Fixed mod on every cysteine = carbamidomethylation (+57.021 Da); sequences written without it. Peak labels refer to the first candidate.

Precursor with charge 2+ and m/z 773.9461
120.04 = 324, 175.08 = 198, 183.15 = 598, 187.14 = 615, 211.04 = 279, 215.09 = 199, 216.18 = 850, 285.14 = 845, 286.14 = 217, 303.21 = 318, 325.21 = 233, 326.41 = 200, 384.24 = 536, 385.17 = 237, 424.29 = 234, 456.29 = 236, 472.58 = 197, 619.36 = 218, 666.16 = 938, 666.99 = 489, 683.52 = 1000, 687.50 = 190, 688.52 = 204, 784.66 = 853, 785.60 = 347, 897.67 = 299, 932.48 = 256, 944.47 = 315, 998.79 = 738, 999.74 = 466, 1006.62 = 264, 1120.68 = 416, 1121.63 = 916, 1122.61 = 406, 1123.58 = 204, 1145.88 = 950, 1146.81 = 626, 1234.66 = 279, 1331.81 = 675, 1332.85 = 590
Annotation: y6 at 683.52 | y7 +T at 784.66 | y8 +I at 897.67 | y9 +T at 998.79 | y10 +F at 1145.88 | y12 +SV at 1331.81 | b2 +SQ at 216.18 | b3 +S at 303.21 | b3-H2O at 285.14 | b4-H2O at 384.24 | imm F at 120.04 | y7 M+1 at 785.60 | y9 M+1 at 999.74 | y10 M+1 at 1146.81 | y12 M+1 at 1332.85
Putative IDs:
#1 SQSVFTITPVQVLK [almost certain]
Formula: C71H119N17O21; Matched intensity: 52%; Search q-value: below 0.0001; From protein: GYF domain-containing protein (TGME49_224610, S8G5L8); Organism: Toxoplasma gondii; Observed mass: 1545.878 Da; Residues whose order the peaks leave open: S1-Q2, P9-K14

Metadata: Sampled organism(s): Toxoplasma gondii. Enzymatic digestion was performed using trypsin. The mass spectrometer was Orbitrap Eclipse. Fragments were measured at unit resolution, so match them within 0.5 m/z.